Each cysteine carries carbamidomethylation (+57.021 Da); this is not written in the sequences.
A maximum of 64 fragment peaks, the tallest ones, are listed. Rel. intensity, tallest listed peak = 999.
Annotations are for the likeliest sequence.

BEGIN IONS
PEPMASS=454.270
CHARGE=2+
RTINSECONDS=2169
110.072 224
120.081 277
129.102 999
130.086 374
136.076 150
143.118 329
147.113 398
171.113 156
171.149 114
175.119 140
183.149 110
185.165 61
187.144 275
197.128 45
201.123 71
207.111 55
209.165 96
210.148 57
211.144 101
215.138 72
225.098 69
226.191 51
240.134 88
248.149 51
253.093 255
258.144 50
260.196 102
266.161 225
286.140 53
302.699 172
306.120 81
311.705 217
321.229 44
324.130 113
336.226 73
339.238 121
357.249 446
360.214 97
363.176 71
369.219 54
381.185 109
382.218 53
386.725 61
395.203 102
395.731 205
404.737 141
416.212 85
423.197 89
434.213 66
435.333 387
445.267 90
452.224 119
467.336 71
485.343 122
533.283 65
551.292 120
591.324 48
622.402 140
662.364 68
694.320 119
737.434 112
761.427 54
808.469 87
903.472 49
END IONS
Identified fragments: 110.072 is H immonium | 129.102 is y1-H2O+ | 130.086 is y1-NH3+ | 143.118 is a2+ | 147.113 is y1+ | 171.113 is b2+ | 183.149 is PL-CO internal | 211.144 is PL internal | 225.098 is DH-CO internal | 253.093 is DH internal | 258.144 is a3+ | 260.196 is y2+ | 266.161 is HK internal | 286.140 is b3+ | 311.705 is y5++ | 324.130 is ADH internal | 339.238 is y3-H2O+ | 357.249 is y3+ | 360.214 is y6-H2O++ | 369.219 is y6++ | 381.185 is DHK internal | 395.203 is a4+ | 395.731 is y7-H2O++ | 404.737 is y7++ | 423.197 is b4+ | 445.267 is precursor-H2O++ | 452.224 is ADHK internal | 467.336 is y4-H2O+ | 485.343 is y4+ | 533.283 is b5-H2O+ | 551.292 is b5+ | 622.402 is y5+ | 737.434 is y6+ | 761.427 is b7+ | 808.469 is y7+
Possible sequences: {"VADHKPLK": "99%"}
PTMs: none; Bonds covered: 7 of 7; Protein's organism: Homo sapiens; Measured neutral mass: 906.525 Da; Residues the ladder does not order: none

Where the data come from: The biological source of the sample is Homo sapiens. The technique used to fragment the peptides was HCD.